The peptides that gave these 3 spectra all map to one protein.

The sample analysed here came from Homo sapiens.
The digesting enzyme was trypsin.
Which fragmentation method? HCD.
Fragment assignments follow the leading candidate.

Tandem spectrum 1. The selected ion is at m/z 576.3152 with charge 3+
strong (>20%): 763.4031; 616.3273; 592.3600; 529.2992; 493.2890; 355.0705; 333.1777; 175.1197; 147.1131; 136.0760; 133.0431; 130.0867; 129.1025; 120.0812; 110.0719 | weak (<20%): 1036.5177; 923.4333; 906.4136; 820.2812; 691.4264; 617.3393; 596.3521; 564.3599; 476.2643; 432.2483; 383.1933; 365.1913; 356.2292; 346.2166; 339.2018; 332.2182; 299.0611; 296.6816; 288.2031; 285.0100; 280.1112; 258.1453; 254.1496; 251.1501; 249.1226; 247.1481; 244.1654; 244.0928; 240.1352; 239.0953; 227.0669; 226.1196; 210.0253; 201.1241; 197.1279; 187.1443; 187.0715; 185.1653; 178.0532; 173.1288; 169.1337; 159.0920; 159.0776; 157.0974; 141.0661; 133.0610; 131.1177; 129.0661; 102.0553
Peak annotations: y1 (147.1131), y3 (333.1777), y4 (432.2483), y5 (529.2992), y6 (616.3273), y7 (763.4031), y8 (923.4333), y9 (1036.5177), b3 (356.2292), b4 (493.2890), b4²⁺ (247.1481), b5 (592.3600), b5²⁺ (296.6816), b6 (691.4264), b6²⁺ (346.2166), y1-H2O (129.1025), y1-NH3 (130.0867), y2-H2O (258.1453), y8-NH3 (906.4136), b2-NH3 (226.1196), b3-NH3 (339.2018), b4-NH3 (476.2643), a5 (564.3599), internal-VG (157.0974), internal-GE-CO (159.0776), internal-PV-CO (169.1337), internal-GE (187.0715), internal-PV (197.1279), internal-LH (251.1501), internal-PVG (254.1496), internal-NLH (365.1913), internal-PVGE (383.1933), immonium E (102.0553), immonium H (110.0719), immonium F (120.0812), immonium C(cam) (133.0431)
Peptide matches:
#1 KNLHVVLC(cam)FSPVGEK | 99%

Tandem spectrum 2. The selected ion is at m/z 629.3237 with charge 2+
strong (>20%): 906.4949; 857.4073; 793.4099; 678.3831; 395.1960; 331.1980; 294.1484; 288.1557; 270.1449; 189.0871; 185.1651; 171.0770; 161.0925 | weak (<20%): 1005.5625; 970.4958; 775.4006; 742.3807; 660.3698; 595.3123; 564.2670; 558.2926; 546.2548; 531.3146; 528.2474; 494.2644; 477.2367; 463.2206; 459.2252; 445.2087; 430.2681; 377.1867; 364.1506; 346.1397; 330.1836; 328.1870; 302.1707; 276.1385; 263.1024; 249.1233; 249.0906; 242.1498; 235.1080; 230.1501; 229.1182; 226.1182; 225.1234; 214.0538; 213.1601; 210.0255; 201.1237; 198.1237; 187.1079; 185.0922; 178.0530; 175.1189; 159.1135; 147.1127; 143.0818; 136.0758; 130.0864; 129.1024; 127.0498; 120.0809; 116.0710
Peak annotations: y1 (147.1127), y2 (294.1484), y3 (395.1960), y4 (494.2644), y5 (595.3123), y6 (742.3807), y7 (857.4073), y8 (970.4958), b2 (189.0871), b3 (288.1557), y1-H2O (129.1024), y1-NH3 (130.0864), y2-CH4SO (230.1501), y2-H2O (276.1385), y3-CH4SO (331.1980), y3-H2O (377.1867), y4-CH4SO (430.2681), y4-NH3 (477.2367), y5-CH4SO (531.3146), y6-CH4SO (678.3831), y7-CH4SO (793.4099), y8-CH4SO (906.4949), y9-CH4SO (1005.5625), b2-H2O (171.0770), b3-H2O (270.1449), a2 (161.0925), internal-SV-CO (159.1135), internal-VI-CO (185.1651), internal-SV (187.1079), internal-TV (201.1237), internal-VI (213.1601), internal-ID (229.1182), internal-DF-CO (235.1080), internal-TM(ox) (249.0906), internal-FT (249.1233), internal-DF (263.1024), internal-TVT (302.1707), internal-VID (328.1870), internal-DFT-H2O (346.1397), internal-DFT (364.1506), internal-DFTV (463.2206), immonium F (120.0809)
Peptide matches:
#1 TSVIDFTVTM(ox)K | 99%

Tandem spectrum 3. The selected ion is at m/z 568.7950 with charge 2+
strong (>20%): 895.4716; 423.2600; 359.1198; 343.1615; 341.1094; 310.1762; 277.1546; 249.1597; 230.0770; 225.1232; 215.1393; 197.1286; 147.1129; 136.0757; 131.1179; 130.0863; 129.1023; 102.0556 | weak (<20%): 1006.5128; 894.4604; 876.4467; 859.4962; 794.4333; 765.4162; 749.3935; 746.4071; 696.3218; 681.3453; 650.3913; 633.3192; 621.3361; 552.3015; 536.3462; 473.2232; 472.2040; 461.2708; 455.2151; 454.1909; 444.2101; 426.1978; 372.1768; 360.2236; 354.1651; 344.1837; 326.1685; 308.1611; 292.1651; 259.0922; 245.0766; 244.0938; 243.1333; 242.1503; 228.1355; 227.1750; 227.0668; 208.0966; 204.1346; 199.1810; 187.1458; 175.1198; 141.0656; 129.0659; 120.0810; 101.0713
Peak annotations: y1 (147.1129), y2 (310.1762), y3 (423.2600), y4 (536.3462), y5 (650.3913), y6 (765.4162), y7 (894.4604), b2 (243.1333), b3 (372.1768), y1-H2O (129.1023), y1-NH3 (130.0863), y2-H2O (292.1651), y7-H2O (876.4467), b2-H2O (225.1232), b3-H2O (354.1651), b6-H2O (696.3218), a1 (102.0556), a2 (215.1393), a3 (344.1837), internal-LL-CO (199.1810), internal-ED-H2O (227.0668), internal-LL (227.1750), internal-NL (228.1355), internal-DN (230.0770), internal-ED (245.0766), internal-LY-CO (249.1597), internal-LY (277.1546), internal-EDN-H2O (341.1094), internal-DNL (343.1615), internal-EDN (359.1198), internal-LEDN (472.2040), immonium Y (136.0757)
Peptide matches:
#1 ELEDNLLYK | 99%

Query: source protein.
Dynein axonemal heavy chain 8 (DNAH8, Q96JB1).